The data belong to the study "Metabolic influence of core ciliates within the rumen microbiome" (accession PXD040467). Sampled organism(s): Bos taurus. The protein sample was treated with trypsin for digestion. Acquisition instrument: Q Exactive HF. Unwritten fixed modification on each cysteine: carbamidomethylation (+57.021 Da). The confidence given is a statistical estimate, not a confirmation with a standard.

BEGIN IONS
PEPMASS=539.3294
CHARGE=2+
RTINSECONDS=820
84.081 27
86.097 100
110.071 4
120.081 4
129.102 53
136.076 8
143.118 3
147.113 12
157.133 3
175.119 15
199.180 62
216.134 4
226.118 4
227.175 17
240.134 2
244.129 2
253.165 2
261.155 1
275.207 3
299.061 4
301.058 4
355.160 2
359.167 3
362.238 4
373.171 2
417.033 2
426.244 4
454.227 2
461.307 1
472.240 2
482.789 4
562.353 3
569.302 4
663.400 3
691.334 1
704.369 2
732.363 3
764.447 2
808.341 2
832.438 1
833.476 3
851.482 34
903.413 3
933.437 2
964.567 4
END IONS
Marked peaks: y1 +K = 147.113; y2 +K = 275.207; y3 +S = 362.238; y4 +V = 461.307; y5 +T = 562.353; y6 +T = 663.400; y7 +T = 764.447; y8 +S = 851.482; y8^2 = 426.244; y9 +I = 964.567; y9^2 = 482.789; b2 +II = 227.175; y1-H2O = 129.102; y8-H2O = 833.476; a2 = 199.180; int(SK) = 216.134; imm(K-NH3) = 84.081; imm(L/I) = 86.097
Peptide: IISTTTVSKK
Assignment confidence: near certain, 99%
Monoisotopic mass: 1076.6441 Da | Error: +0.1 ppm | Backbone bonds with an ion: 9 of 9 | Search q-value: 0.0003 | Protein's organism: Bos taurus | Residues the ladder does not order: none